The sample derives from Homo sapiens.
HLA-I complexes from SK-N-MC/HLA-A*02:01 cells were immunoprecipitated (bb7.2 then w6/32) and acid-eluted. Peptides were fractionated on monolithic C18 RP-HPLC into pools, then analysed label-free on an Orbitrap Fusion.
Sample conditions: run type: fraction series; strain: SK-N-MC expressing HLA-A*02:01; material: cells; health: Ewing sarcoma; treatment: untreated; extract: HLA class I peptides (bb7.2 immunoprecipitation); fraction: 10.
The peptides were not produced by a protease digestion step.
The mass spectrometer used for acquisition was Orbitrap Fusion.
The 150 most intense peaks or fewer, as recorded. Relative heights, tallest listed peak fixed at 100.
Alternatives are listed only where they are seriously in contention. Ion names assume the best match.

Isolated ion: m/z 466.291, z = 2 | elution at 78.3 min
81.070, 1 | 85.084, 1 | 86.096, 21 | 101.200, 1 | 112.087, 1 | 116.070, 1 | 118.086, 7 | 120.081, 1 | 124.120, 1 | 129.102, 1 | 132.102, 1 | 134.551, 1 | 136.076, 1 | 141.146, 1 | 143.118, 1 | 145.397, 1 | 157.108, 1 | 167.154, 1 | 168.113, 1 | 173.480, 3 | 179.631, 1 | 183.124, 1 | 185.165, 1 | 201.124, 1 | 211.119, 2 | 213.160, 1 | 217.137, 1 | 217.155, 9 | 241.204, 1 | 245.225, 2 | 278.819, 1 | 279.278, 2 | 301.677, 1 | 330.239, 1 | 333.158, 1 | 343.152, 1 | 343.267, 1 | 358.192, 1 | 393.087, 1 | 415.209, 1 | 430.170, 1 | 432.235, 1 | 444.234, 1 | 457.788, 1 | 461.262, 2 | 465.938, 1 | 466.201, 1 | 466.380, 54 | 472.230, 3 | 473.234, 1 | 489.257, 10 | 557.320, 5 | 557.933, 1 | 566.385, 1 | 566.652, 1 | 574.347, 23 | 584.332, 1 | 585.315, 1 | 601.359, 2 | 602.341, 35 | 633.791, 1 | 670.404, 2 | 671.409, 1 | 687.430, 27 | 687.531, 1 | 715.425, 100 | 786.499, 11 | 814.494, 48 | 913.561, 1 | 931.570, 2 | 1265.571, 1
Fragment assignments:
86.096 → imm(L/I)
112.087 → imm(R-NH3)
118.086 → y1
120.081 → imm(F)
185.165 → LV-CO internal
211.119 → b2-NH3
213.160 → LV internal
217.155 → y2
301.677 → b6++
330.239 → y3
333.158 → AFGG internal
415.209 → b4-NH3
432.235 → b4
461.262 → a5
472.230 → b5-NH3
473.234 → b5-NH3 isotope
489.257 → b5
574.347 → a6
584.332 → b6-H2O
585.315 → b6-NH3
602.341 → b6
687.430 → a7
715.425 → b7
786.499 → a8
814.494 → b8
931.570 → prec
Possible peptides:
1. RAFGGILVV - 99%
Mods: none | Theoretical neutral mass: 930.5651 Da | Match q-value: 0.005 | Protein's organism: Homo sapiens | Order not fixed by the main ion series: R1-G4